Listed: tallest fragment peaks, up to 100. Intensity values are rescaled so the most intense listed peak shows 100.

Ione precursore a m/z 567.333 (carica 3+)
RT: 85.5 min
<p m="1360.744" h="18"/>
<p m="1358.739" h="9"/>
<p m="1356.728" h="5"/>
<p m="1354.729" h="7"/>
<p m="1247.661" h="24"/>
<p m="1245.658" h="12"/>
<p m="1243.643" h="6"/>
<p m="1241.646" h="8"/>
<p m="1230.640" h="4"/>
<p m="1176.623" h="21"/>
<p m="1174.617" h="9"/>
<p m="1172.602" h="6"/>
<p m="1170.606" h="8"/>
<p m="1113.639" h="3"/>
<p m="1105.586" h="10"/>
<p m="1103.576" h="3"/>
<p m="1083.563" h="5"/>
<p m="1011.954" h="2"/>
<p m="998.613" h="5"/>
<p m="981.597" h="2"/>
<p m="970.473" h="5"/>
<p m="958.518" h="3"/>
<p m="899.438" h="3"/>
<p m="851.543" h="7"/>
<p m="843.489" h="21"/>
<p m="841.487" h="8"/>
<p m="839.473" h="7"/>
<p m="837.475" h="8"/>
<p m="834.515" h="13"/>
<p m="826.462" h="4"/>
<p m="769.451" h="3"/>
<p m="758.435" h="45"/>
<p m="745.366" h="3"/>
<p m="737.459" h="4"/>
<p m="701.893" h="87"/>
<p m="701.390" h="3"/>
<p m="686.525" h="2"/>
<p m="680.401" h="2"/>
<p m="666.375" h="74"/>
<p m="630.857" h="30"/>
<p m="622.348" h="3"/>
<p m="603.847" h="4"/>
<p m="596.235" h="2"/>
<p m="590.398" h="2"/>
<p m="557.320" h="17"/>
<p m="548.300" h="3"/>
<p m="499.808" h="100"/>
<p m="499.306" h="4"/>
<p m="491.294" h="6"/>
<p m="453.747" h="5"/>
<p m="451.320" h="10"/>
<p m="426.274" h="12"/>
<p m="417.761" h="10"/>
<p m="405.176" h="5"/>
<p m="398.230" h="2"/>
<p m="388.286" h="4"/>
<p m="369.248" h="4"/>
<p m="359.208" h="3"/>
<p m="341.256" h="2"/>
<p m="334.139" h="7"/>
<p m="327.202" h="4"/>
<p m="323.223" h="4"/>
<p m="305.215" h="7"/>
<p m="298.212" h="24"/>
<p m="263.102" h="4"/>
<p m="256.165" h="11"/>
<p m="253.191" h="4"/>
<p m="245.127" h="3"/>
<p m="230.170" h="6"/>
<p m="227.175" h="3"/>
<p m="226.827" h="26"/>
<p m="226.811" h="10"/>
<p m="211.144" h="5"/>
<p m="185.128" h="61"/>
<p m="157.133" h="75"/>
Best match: ALLAAFDFPFRK[TMTpro]
ID confidence: 0.99
Share of listed intensity explained: 67%
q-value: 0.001
Residues the ladder does not order: A1-L2, P9-R11
Assignments: 451.320 [y1 +K[TMTpro]]; 851.543 [y4 +PFR]; 426.274 [y4(2+)]; 998.613 [y5 +F]; 499.808 [y5(2+)]; 1113.639 [y6 +D]; 557.320 [y6(2+)]; 630.857 [y7(2+) +F]; 666.375 [y8(2+) +A]; 701.893 [y9(2+) +A]; 758.435 [y10(2+) +L]; 185.128 [b2 +AL]; 298.212 [b3 +L]; 369.248 [b4 +A]; 590.398 [y2-17]; 737.459 [y3-17]; 834.515 [y4-17]; 417.761 [y4-17(2+)]; 491.294 [y5-17(2+)]; 622.348 [y7-17(2+)]; 157.133 [a2]; 341.256 [a4]; 227.175 [int(LL)]; 245.127 [int(FP)]; 256.165 [int(LAA)]; 263.102 [int(FD)]; 334.139 [int(AFD)]; 405.176 [int(AAFD)]; 548.300 [int(FPFR)]; 305.215 [whole tag]

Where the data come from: The peptides come from proteins digested with trypsin. Instrument = Orbitrap Fusion Lumos.